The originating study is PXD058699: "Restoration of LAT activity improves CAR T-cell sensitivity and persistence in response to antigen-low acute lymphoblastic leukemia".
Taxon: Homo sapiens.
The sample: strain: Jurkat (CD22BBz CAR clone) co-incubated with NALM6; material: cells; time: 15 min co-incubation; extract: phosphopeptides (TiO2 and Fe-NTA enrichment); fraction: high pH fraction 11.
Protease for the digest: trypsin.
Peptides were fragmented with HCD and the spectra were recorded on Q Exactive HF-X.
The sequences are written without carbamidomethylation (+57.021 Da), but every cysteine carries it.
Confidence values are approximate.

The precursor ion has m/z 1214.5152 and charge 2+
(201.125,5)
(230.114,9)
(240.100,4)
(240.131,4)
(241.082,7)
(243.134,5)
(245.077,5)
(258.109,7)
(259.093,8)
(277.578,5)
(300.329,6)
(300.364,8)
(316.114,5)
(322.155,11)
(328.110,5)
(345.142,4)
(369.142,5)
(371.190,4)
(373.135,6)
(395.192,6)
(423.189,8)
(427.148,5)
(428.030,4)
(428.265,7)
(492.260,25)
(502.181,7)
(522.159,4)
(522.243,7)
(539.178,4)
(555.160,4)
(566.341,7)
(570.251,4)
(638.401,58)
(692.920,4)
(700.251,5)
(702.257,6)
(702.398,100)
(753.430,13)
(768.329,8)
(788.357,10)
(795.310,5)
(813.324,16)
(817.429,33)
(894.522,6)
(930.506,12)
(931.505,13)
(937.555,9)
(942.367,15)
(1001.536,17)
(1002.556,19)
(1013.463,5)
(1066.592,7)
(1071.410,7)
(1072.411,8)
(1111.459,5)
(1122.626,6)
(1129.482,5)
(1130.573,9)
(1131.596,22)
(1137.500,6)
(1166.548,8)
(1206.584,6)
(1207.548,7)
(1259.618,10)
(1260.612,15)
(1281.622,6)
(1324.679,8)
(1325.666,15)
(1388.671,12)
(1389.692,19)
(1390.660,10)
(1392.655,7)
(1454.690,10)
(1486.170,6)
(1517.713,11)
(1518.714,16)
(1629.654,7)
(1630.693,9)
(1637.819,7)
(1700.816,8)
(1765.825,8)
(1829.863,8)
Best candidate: GEDAEES[Phospho]LEEEEALDPLGIM[Oxidation]R
Confidence: confident, 99%
Cleavages seen: 12 of 20
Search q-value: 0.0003
Protein match: HCLS1-binding protein 3 (HS1BP3, Q53T59)
Protein positions: 188-208
Neutral mass: 2427.016 Da
Residues whose order the peaks leave open: G1-A4, E6-L8, P16-L17, G18-I19, M20-R21
Ions assigned: {"322.155": "y2", "492.260": "y4", "702.398": "y6", "817.429": "y7", "930.506": "y8", "1001.536": "y9", "1130.573": "y10", "1259.618": "y11", "1388.671": "y12", "1517.713": "y13", "373.135": "b4", "502.181": "b5", "428.265": "y4-CH4SO", "638.401": "y6-CH4SO", "753.430": "y7-CH4SO", "1066.592": "y10-CH4SO", "1324.679": "y12-CH4SO", "700.251": "b7-H3PO4", "813.324": "b8-H3PO4", "942.367": "b9-H3PO4", "1071.410": "b10-H3PO4", "345.142": "a4", "316.114": "internal EDA", "539.178": "internal EES[Phospho]L", "931.505": "y8 iso1", "1072.411": "b10-H3PO4 iso1", "1260.612": "y11 iso1", "1518.714": "y13 iso1"}